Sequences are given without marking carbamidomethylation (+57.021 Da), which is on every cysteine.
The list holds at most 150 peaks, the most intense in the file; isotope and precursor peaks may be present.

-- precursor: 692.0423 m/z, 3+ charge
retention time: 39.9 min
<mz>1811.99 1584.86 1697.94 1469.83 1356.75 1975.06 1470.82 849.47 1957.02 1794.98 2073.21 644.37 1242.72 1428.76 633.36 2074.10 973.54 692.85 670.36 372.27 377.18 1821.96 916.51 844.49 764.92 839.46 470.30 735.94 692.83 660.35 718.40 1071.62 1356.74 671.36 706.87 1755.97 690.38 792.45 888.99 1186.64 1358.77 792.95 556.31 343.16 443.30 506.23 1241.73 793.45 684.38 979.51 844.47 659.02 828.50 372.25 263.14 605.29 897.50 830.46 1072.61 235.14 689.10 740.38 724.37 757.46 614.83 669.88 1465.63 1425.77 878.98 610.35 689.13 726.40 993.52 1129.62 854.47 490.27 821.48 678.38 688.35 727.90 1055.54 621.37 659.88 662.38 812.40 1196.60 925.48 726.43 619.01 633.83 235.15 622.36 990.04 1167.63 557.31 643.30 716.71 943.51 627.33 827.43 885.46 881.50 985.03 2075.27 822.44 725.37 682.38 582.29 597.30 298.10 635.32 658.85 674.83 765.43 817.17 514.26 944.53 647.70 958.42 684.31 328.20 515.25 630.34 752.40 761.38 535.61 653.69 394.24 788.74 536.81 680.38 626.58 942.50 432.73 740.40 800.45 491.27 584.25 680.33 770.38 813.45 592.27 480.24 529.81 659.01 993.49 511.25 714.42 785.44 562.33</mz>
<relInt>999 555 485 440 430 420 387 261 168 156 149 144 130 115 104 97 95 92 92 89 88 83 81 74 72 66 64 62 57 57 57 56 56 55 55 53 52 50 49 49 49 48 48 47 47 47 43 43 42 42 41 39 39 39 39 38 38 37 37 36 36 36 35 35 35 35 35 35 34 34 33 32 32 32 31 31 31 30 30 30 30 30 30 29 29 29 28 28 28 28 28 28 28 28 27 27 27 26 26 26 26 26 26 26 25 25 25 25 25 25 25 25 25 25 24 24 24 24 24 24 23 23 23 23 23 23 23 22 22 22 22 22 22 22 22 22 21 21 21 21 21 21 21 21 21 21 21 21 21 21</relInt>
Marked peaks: 235.14 is a2; 263.14 is b2; 372.25 is y3; 377.18 is b3; 443.30 is y4; 490.27 is b4; 491.27 is b4 13C; 506.23 is internal-YNLD; 605.29 is b5; 621.37 is y12^2; 644.37 is y6; 659.02 is y18^3; 669.88 is y13-H2O^2; 670.36 is y13-NH3^2; 706.87 is b13-H2O^2; 726.43 is y14-H2O^2; 757.46 is y7; 828.50 is y8; 849.47 is y16^2; 897.50 is y17-H2O^2; 943.51 is y9; 979.51 is y18-NH3^2; 1071.62 is y10; 1241.73 is y12; 1356.75 is y13; 1469.83 is y14; 1470.82 is y14 13C; 1584.86 is y15; 1697.94 is y16; 1794.98 is y17-NH3; 1811.99 is y17; 1957.02 is y18-H2O; 1975.06 is y18
Candidates:
* VYNLDIN(+0.98)GLKN(+0.98)ALSNAPKK - near certain
Chemical formula: C92H152N24O30 | Mass error: -2.7 ppm | Bonds covered: 14 of 18 | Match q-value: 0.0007

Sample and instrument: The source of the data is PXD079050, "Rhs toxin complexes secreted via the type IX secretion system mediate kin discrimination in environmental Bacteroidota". The analysed material came from Chryseobacterium nematophagum. Experimental condition: material: culture supernatant (secreted proteins); genotype: wild type; time: overnight culture; extract: TCA precipitation. Digest: trypsin. Which instrument? timsTOF HT.